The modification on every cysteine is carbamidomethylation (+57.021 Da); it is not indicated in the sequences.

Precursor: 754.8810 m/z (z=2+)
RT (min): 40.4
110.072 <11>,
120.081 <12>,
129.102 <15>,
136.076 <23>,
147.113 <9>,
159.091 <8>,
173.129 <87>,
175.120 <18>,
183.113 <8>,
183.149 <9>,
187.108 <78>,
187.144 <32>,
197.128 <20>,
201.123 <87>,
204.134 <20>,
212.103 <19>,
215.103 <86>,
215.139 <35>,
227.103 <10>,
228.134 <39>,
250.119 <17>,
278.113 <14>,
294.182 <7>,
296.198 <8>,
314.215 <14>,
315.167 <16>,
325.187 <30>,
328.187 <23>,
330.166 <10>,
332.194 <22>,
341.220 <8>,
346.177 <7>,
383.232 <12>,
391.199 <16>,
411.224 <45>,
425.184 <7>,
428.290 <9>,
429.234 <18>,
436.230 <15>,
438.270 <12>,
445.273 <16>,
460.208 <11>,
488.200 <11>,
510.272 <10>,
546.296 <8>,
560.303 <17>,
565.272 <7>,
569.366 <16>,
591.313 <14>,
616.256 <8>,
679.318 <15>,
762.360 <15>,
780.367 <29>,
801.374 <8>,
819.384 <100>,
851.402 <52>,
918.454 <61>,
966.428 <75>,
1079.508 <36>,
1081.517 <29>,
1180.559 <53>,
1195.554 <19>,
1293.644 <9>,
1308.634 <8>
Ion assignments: 147.113: y1+ +K, 204.134: y2+ +G, 332.194: y3+ +Q, 445.273: y4+ +L, 560.303: y5+ +D, 762.360: y7+ +SD, 819.384: y8+ +G, 918.454: y9+ +V, 1081.517: y10+ +Y, 1195.554: y11+ +N, 1308.634: y12+ +L, 201.123: b2+ +SL, 591.313: b5+ +LNY, 129.102: y1-H2O+, 187.108: y2-NH3+, 315.167: y3-NH3+, 801.374: y8-H2O+, 183.113: b2-H2O+, 296.198: b3-H2O+, 411.224: b4-NH3+, 173.129: a2+, 228.134: int. LN, 250.119: int. NY-CO, 278.113: int. NY, 341.220: int. LLN, 391.199: int. LNY, 136.076: imm. Y
Ranked matches:
1) SLLNYVGSDDLQGK, 99%
Precursor error: -2.9 ppm; Intensity explained: 51%; Bonds covered: 11 of 13; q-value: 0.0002; Source protein: Hydroxymethylglutaryl-CoA synthase (ERG13, P54839); Position in protein: 383-396; Taxon: Saccharomyces cerevisiae; Specificity: one end was not made by the enzyme

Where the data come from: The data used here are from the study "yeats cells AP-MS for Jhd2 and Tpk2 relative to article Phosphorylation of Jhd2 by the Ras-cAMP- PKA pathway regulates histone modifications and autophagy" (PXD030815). The sample comes from Saccharomyces cerevisiae. Sample details: material: affinity-purified protein complexes from cell lysate; medium: YPD rich medium; time: grown to OD600 1.0; extract: anti-FLAG or IgG bead affinity purification, on-bead trypsin digest. The proteins underwent trypsin digestion. Fragmentation: HCD; instrument: Q Exactive HF.